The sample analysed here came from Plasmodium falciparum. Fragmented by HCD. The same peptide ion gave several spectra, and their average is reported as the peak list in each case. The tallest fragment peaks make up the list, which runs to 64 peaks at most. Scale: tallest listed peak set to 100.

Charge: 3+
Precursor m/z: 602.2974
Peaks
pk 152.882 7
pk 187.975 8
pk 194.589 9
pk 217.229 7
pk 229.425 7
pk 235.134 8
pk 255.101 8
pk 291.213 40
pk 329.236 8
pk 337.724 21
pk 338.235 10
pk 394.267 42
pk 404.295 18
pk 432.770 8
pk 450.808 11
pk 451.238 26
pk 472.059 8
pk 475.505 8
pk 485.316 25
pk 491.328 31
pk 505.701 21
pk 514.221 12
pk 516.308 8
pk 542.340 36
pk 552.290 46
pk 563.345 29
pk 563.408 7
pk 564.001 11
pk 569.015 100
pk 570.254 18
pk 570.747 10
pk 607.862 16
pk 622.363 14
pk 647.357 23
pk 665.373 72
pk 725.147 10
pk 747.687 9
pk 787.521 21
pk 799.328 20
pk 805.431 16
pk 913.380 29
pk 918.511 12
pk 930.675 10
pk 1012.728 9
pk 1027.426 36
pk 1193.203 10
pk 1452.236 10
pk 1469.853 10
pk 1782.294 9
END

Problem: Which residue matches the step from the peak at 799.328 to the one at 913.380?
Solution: The difference is 114.052, which corresponds to asparagine (N), residue mass 114.043.

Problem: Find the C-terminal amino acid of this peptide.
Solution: Lysine (K).

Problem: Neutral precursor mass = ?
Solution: (m/z − 1.00728) × 3 = 1803.870 Da.

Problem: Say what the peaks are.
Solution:
291.213 → y1
451.238 → y2
552.290 → y3
570.254 → b3
647.357 → y4-H2O
665.373 → y4
799.328 → b5
913.380 → b6
1027.426 → b7

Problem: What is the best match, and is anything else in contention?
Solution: (+144.10)-FYDDNNNILTC(+57.02)K(+144.10), near certain, 99%

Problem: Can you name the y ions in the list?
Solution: y1, y2, y3 and y4.

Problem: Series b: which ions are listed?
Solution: b3, b5, b6 and b7.

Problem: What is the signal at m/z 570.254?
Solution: The signal at m/z 570.254 corresponds to b3, namely the first 3 residues (FYD), charge 1+.